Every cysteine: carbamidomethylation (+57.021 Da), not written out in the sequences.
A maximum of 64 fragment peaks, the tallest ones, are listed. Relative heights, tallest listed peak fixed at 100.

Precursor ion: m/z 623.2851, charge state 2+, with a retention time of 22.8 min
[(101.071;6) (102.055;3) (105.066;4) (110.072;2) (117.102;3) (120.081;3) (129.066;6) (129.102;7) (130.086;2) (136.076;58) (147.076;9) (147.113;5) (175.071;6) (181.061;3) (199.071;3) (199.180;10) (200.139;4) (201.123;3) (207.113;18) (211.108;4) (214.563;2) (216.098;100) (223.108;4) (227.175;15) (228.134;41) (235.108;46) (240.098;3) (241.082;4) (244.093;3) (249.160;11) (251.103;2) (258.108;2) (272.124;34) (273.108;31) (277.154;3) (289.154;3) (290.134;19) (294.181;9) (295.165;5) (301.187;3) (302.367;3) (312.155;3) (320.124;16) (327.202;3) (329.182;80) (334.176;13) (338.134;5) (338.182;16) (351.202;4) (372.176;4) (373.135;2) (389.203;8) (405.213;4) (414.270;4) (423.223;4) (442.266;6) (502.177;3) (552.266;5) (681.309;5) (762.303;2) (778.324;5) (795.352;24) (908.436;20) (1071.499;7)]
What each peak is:
| m/z | ion |
|---|---|
| 102.06 | Imm-E |
| 120.08 | Imm-F |
| 129.10 | y1-18 |
| 130.09 | y1-17 |
| 136.08 | Imm-Y |
| 147.08 | a2 |
| 147.11 | y1 |
| 175.07 | b2 |
| 277.15 | y2-17 |
| 294.18 | y2 |
| 320.12 | b3-18 |
| 338.13 | b3 |
| 373.14 | int(NEE) |
| 405.21 | y3-18 |
| 423.22 | y3 |
| 502.18 | int(NEEE) |
| 552.27 | y4 |
| 681.31 | y5 |
| 778.32 | y6-17 |
| 795.35 | y6 |
| 908.44 | y7 |
| 1071.50 | y8 |
Best match: SSYLNEEEFK [near certain, 99%]
Molecular formula: C55H80N12O21
Calculated monoisotopic mass: 1244.5561 Da
Precursor error: -0.4 ppm
Explained intensity: 28%
Bond coverage: 8 of 9
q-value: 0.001
Neutral mass: 1244.556 Da
Residues whose order the peaks leave open: none

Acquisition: Species: Legionella pneumophila. Enzyme: trypsin. Acquisition: HCD on Q Exactive.